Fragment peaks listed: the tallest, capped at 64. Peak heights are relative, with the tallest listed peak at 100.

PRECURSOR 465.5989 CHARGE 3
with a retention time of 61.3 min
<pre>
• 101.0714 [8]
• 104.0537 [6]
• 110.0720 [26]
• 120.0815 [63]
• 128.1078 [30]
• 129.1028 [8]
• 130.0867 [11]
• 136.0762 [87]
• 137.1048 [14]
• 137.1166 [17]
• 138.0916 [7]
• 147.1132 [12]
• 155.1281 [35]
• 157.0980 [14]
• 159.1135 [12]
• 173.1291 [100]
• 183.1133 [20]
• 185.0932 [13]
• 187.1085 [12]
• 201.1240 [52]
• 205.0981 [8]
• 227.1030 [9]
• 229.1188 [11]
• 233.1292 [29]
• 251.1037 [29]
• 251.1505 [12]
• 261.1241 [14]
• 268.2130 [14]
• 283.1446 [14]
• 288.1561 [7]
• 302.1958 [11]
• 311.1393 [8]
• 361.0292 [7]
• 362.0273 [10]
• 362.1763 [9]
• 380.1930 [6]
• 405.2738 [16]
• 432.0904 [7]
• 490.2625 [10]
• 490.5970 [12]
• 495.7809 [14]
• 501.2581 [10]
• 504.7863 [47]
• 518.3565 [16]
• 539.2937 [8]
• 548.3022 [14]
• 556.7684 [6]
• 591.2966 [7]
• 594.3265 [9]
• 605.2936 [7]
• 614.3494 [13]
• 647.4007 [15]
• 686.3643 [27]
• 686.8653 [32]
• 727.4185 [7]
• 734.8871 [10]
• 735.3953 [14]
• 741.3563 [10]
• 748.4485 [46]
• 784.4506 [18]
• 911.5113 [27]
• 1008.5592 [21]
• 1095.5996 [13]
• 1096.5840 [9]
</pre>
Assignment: VTVSPYTEIHLK(+8.01), probability 0.99
Monoisotopic mass: 1393.7697 Da; Error: +3.7 ppm; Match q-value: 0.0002; Source protein: N-myc-interactor (NMI, Q13287); Residues: 233-244; Species: Homo sapiens; Neutral mass: 1393.775 Da
Matched peaks:
- immonium H, 110.0720
- immonium Y, 136.0762
- y1-H2O, 137.1166
- y1, 155.1281
- int. SP-CO, 157.0980
- int. VS-CO, 159.1135
- a2, 173.1291
- b2-H2O, 183.1133
- int. SP, 185.0932
- int. VS, 187.1085
- b2, 201.1240
- int. PY-CO, 233.1292
- int. IH, 251.1505
- int. PY, 261.1241
- y2, 268.2130
- int. TVS, 288.1561
- int. EIH, 380.1930
- y3, 405.2738
- y8-H2O 2+, 495.7809
- y8 2+, 504.7863
- y4, 518.3565
- y9-H2O 2+, 539.2937
- y9 2+, 548.3022
- y5, 647.4007
- int. PYTEIH, 741.3563
- y6, 748.4485
- y7, 911.5113
- y8, 1008.5592
- y9, 1095.5996

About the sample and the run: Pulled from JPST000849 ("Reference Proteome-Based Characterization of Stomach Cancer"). This sample is of Homo sapiens origin. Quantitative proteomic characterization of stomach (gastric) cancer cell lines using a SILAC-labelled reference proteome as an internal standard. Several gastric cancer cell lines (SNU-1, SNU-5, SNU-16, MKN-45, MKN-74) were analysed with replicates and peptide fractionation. The sample: strain: SNU-16; material: cells; health: stomach cancer; fraction: fraction 6. Enzymatic digestion was performed using trypsin. MS/MS on Q Exactive, fragmentation by HCD.